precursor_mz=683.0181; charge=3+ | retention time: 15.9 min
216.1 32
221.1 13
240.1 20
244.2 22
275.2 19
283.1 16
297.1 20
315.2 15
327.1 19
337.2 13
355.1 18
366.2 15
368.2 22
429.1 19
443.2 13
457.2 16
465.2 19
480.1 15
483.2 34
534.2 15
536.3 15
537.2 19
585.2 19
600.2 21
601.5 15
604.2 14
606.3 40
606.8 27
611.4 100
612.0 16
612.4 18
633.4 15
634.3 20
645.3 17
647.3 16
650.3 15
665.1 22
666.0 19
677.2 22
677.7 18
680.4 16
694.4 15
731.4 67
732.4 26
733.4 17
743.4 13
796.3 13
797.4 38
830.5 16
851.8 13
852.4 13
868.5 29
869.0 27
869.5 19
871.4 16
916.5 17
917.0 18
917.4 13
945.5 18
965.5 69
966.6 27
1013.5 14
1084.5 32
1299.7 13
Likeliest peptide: NTETSKSPEKDVPMVEKK (confidence 0.99)
PTMs: none; Explained intensity: 33%; Bonds covered: 9 of 17; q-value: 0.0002; Taxon: Homo sapiens; Order taken from the database: T4-S7, P8-K10, M14-E16
Ion assignments: b2 (216.1), y2 (275.2), b3-H2O (327.1), b4-NH3 (429.1), y16^3+ (611.4), a6 (633.4), y5 (634.3), y17^3+ (645.3), p-H2O^3+ (677.2), y6 (731.4), y6 iso1 (732.4), y7 (830.5), y15^2+ (852.4), y16^2+ (917.0), y8 (945.5), b10-H2O (1084.5), y11 (1299.7)

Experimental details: Organism of origin: Homo sapiens. Digestion of the proteins employed trypsin. Instrument used: LTQ Orbitrap. Fragmentation used: HCD. The fragment scans are low resolution (about ±0.5 m/z).